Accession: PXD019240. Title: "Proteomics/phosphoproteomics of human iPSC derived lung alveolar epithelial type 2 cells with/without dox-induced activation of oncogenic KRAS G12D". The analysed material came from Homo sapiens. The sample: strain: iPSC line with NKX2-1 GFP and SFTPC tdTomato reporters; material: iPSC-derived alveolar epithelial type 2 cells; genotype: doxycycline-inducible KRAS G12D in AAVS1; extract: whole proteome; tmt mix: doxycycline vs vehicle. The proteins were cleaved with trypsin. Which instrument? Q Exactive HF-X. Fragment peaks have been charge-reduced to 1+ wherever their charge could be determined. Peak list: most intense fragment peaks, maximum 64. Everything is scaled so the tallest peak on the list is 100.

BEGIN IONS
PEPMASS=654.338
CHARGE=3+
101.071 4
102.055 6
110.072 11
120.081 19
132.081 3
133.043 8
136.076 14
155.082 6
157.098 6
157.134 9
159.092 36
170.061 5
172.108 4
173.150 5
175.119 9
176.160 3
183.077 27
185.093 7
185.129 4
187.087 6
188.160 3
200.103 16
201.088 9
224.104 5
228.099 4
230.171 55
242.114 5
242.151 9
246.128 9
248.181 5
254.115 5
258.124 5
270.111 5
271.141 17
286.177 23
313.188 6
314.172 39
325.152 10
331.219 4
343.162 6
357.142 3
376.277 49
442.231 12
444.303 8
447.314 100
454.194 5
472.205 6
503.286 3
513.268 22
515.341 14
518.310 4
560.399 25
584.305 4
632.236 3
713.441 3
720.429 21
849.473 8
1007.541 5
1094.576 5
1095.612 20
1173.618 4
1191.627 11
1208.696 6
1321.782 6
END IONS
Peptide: (ac)-SAIQAAWPSGTEC(cam)IAK(tmt)
Est. probability: 99%
Next best: nothing close
Modifications: acetylation on the N-terminus, carbamidomethylation on C13 and a TMT 6/10/11-plex tag on K16 | Molecular formula: C83[13C]4H138N21[15N]O27S | Calculated mass: 1959.9927 Da | Backbone bonds with an ion: 13 of 15 | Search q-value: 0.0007 | From protein: Tyrosine-protein kinase CSK (CSK, P41240) | Residues: 2-17 | Stretches of unproven order: S1-A2, G10-T11
Fragment annotation: imm(Q) at 101.071, a1 at 102.055, imm(C(cam)) at 133.043, int. PS-CO at 157.098, int. AI-CO at 157.134, imm(W) at 159.092, int. QA-CO at 172.108, b2-H2O at 183.077, int. PS at 185.093, int. AI at 185.129, int. QA at 200.103, b2 at 201.088, int. PSG-H2O at 224.104, intact tag at 230.171, int. PSG at 242.114, int. IQ at 242.151, int. AW at 258.124, int. QAA at 271.141, a3 at 286.177, int. AIQ at 313.188, b3 at 314.172, int. PSGT at 343.162, y1 at 376.277, b4 at 442.231, y2 at 447.314, int. PSGTE at 472.205, b5 at 513.268, y3 at 560.399, b6 at 584.305, int. PSGTEC(cam) at 632.236, y4 at 720.429, y5 at 849.473, y7 at 1007.541, y8 at 1094.576, y9-H2O at 1173.618, y9 at 1191.627